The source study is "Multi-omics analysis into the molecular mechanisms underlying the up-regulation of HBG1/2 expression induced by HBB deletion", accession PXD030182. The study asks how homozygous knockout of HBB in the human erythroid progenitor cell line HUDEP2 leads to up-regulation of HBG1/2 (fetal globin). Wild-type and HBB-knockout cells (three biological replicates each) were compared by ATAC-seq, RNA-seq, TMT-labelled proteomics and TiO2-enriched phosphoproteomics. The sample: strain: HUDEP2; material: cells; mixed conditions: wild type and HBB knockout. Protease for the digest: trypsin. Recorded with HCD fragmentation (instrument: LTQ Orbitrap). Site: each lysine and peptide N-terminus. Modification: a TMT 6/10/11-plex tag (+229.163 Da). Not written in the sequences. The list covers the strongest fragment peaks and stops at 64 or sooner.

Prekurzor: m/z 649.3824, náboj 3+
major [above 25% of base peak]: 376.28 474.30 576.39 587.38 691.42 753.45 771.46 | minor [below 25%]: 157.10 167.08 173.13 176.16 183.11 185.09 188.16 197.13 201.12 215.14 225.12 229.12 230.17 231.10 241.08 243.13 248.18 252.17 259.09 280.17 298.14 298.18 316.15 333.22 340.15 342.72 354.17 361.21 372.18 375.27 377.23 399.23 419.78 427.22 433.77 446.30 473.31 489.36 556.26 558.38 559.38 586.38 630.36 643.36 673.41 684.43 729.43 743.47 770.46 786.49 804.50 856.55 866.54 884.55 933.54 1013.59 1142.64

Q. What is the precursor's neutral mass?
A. 1945.125 Da, i.e. (m/z − 1.00728) × 3.

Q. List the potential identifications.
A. MIIPSLEELDSLK
P(correct): 99%

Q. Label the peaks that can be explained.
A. {"157.10": "int(PS-CO)", "167.08": "int(PS-H2O)", "173.13": "int(SL-CO)", "183.11": "int(SL-H2O)", "185.09": "int(PS)", "201.12": "int(SL)", "215.14": "int(LE-CO)", "225.12": "int(LE-H2O)", "229.12": "int(LD)", "230.17": "intact tag", "231.10": "int(EE-CO)", "241.08": "int(EE-H2O)", "243.13": "int(LE)", "259.09": "int(EE)", "280.17": "int(IPS-H2O)", "298.14": "int(LDS-H2O)", "298.18": "int(IPS)", "316.15": "int(LDS)", "333.22": "a1", "354.17": "int(LEE-H2O)", "361.21": "b1", "372.18": "int(LEE)", "376.28": "y1", "427.22": "int(PSLE)", "446.30": "a2", "474.30": "b2", "489.36": "y2", "556.26": "int(PSLEE)", "558.38": "y3-H2O", "559.38": "a3", "576.39": "y3", "587.38": "b3", "673.41": "y4-H2O", "684.43": "b4", "691.42": "y4", "743.47": "a5", "753.45": "b5-H2O", "771.46": "b5", "786.49": "y5-H2O", "804.50": "y5", "856.55": "a6", "866.54": "b6-H2O", "884.55": "b6", "933.54": "y6", "1013.59": "b7", "1142.64": "b8"}

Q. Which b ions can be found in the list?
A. b1, b2, b3, b4, b5, b6, b7 and b8.